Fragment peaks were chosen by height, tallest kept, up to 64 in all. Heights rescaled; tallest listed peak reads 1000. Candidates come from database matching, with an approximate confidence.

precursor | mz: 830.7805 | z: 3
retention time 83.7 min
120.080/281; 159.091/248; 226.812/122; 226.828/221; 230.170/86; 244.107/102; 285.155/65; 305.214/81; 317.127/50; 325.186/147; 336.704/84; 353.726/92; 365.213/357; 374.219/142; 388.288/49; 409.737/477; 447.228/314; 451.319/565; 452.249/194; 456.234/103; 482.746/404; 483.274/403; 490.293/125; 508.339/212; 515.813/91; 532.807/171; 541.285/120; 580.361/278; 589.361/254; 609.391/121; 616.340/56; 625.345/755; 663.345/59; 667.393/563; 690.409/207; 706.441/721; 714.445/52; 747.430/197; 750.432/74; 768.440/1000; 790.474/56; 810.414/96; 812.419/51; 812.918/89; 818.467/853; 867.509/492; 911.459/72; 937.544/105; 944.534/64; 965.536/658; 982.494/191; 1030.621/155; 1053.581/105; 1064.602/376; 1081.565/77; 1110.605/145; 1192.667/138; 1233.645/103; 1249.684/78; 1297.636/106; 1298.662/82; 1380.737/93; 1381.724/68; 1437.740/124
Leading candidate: (+304.21)-GQVTGAFVQGMGWVTSEK(+304.21) (near certain, 99%)
Modifications: a TMTpro tag on the N-terminus and a TMTpro tag on K18; Molecular formula: C99[13C]14H178N24[15N]4O32S; Monoisotopic mass: 2489.3234 Da; Bond coverage: 16 of 17; Protein match: Xanthine dehydrogenase, C-terminal subunit (xdhB, Q6MJY2); Taxon: Bdellovibrio bacteriovorus; Measured neutral mass: 2489.320 Da
Peak identities: 451.319: y1, 580.361: y2, 667.393: y3, 768.440: y4, 867.509: y5, 1053.581: y6, 1110.605: y7, 1298.662: y9, 490.293: b2, 589.361: b3, 690.409: b4, 747.430: b5, 818.467: b6, 965.536: b7, 1064.602: b8, 1192.667: b9, 1249.684: b10, 1437.740: b12, 750.432: y4-H2O, 790.474: a6, 937.544: a7, 244.107: int. GW, 285.155: int. VQG, 317.127: int. QGM, 120.080: imm F, 159.091: imm W, 305.214: tag ion

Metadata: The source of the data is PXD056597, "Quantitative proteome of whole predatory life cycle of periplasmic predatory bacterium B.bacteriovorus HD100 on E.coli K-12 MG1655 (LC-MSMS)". The sample material stems from Bdellovibrio bacteriovorus HD100. Recorded for this sample: strain: HD100 and K-12 MG1655; material: cell pellet; genotype: wild type; medium: Ca/HEPES buffer. enzyme=trypsin. Recorded on Orbitrap Fusion Lumos.